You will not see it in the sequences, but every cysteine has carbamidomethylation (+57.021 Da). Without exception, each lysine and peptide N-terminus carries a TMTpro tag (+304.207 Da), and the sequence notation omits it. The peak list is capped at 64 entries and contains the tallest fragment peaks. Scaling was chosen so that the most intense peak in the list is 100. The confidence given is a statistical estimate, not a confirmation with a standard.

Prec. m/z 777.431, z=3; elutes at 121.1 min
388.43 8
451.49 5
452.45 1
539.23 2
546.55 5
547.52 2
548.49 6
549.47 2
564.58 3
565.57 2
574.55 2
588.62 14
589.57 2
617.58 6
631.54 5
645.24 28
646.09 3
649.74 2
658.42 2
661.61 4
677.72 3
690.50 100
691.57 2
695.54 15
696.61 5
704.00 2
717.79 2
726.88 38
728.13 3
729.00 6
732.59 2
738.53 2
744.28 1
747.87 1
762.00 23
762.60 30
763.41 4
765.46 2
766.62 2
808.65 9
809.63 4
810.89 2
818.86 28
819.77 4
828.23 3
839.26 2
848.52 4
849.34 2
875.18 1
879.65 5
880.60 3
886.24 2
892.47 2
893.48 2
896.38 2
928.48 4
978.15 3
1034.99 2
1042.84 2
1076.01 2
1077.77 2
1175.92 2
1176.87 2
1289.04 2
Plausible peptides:
* LNVSQDDVLYALKDE - 0.90
Modified residues: only the fixed ones; Calculated monoisotopic mass: 2329.2662 Da; Intensity explained: 63%; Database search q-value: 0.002; Protein's organism: Homo sapiens; Precursor neutral mass: 2329.271 Da; Order taken from the database: L1-V3, S4-V8, D14-E15
Peak assignments: 695.54 is y3, 808.65 is y4, 879.65 is y5, 1042.84 is y6, 631.54 is b3, 588.62 is b8^2+, 645.24 is b9^2+, 726.88 is b10^2+, 762.00 is b11^2+, 818.86 is b12^2+, 1034.99 is b13^2+, 690.50 is a4 or b13^3+, 696.61 is y3 M+1, 880.60 is y5 M+1

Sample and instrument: Derived from Homo sapiens. Human cancer cells treated with alkynylated stereoprobes; labelled proteins enriched and analysed by multiplexed chemoproteomic LC-MS/MS on Orbitrap Fusion/Eclipse. Recorded for this sample: strain: Ramos; material: cells. Digestion protease: trypsin. Which fragmentation method? CID. Fragment masses are of low resolution, good to about 0.5 m/z.